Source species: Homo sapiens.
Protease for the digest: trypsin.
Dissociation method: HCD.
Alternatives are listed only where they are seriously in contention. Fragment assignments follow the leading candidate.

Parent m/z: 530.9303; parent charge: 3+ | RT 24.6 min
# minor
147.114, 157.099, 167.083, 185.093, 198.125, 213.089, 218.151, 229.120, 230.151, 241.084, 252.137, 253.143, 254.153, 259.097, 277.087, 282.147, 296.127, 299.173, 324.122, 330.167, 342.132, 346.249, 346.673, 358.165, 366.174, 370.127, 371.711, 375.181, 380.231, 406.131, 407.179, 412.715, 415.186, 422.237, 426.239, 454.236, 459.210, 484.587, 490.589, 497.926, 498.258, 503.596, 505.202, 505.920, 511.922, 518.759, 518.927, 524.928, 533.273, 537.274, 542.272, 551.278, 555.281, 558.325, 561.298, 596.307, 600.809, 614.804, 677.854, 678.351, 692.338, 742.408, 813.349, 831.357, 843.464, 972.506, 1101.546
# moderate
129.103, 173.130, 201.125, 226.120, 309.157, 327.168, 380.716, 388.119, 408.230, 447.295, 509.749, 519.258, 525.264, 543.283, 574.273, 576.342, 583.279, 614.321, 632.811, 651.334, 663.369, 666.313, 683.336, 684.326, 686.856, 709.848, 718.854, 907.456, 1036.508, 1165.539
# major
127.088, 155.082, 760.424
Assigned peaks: y1 (147.11), y2 (218.15), y3 (346.25), y4 (447.30), y5 (576.34), y6 (663.37), y7 (760.42), y7^2+ (380.72), y8 (907.46), y8^2+ (454.24), y9 (1036.51), y9^2+ (518.76), y10 (1165.54), y10^2+ (583.28), y11^2+ (632.81), y12^2+ (683.34), y13^2+ (718.85), y14^3+ (511.92), b2 (155.08), b3 (226.12), b4 (327.17), b5 (426.24), b6 (555.28), b7 (684.33), b8 (831.36), y1-H2O (129.10), y2-NH3 (201.13), y5-H2O (558.33), y7-H2O (742.41), y7-H2O^2+ (371.71), y8-CH4SO (843.46), y8-CH4SO^2+ (422.24), y9-CH4SO (972.51), y9-H2O^2+ (509.75), y10-CH4SO (1101.55), y10-CH4SO^2+ (551.28), y10-H2O^2+ (574.27), y11-CH4SO^2+ (600.81), y12-CH4SO^2+ (651.33), y13-CH4SO^2+ (686.86), y13-H2O^2+ (709.85), b4-H2O (309.16), b5-H2O (408.23), b6-H2O (537.27), b7-H2O (666.31), b8-H2O (813.35), a2 (127.09), a3 (198.13), a4 (299.17), precursor-H2O^3+ (524.93), internal-PS-CO (157.10), internal-PS-H2O (167.08), internal-PS (185.09), internal-VE (229.12), internal-TK (230.15), internal-EM(ox) (277.09), internal-TVE (330.17), internal-VEE (358.17), internal-EEM(ox)-H2O (388.12), internal-EEM(ox) (406.13), internal-PSET (415.19), internal-TVEE (459.21), internal-PATVE (498.26), internal-VEEM(ox) (505.20), internal-PSETK (543.28), internal-PSETKA (614.32), y9^2+ isotope (519.26), precursor-H2O^3+ isotope (525.26)
Interpretation: GPATVEEM(ox)PSETKAK, 0.99
Modifications: oxidation on M8 | Elemental formula: C66H111N17O26S | Monoisotopic mass: 1589.7607 Da | Matched intensity: 85% | Protein: PDZ domain-containing protein GIPC2 (GIPC2, Q8TF65) | Species: Homo sapiens